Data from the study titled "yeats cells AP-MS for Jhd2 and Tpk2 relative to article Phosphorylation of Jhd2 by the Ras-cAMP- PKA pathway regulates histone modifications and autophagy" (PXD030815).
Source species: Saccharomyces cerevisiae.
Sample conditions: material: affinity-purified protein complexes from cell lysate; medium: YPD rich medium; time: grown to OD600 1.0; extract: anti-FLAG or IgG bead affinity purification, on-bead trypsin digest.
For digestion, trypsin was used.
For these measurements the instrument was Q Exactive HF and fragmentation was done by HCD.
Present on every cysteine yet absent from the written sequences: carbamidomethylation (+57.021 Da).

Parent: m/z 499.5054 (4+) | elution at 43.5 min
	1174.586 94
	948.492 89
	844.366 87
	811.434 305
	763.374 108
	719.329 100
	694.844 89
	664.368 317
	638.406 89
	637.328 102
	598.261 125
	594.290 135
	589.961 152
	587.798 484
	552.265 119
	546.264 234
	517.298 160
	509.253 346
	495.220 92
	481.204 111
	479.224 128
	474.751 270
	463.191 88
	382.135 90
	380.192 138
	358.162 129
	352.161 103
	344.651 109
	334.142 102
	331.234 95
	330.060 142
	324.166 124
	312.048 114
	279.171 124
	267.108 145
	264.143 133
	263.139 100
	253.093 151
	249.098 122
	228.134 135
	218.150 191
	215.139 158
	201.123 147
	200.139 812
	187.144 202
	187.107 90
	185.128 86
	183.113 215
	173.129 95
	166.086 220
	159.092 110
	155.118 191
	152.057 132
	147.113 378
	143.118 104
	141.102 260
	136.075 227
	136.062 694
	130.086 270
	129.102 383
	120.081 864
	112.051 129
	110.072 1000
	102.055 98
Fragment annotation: y1 +K 147.113, y2 +A 218.150, y3 +L 331.234, y5 +GE 517.298, y6 +F 664.368, y7 +F 811.434, y8 +H 948.492, y8^2+ 474.751, y10 +PE 1174.586, y10^2+ 587.798, y11^2+ +V 637.328, y12^2+ +D 694.844, y13^2+ +H 763.374, y13^3+ 509.253, y14^3+ +E 552.265, y15^3+ +I 589.961, b2 +NI 228.134, y1-H2O 129.102, y1-NH3 130.086, y2-NH3 201.123, a2 200.139, int. LA 185.128, int. EH-H2O 249.098, int. HD 253.093, int. EH 267.108, int. FGE 334.142, int. HDV 352.161, int. IEH 380.192, int. EHD 382.135, int. EHDV 481.204, int. IEHD 495.220, imm E 102.055, imm H 110.072, imm F 120.081
First choice: NIIEHDVPEHFFGELAK
ID confidence: confident, 99%
Lower-ranked matches: -
Modified residues: none | Elemental formula: C92H135N23O27 | Calculated mass: 1993.9898 Da | Backbone bonds with an ion: 13 of 16 | Observed mass: 1993.992 Da | Cleavage: one end was not made by the enzyme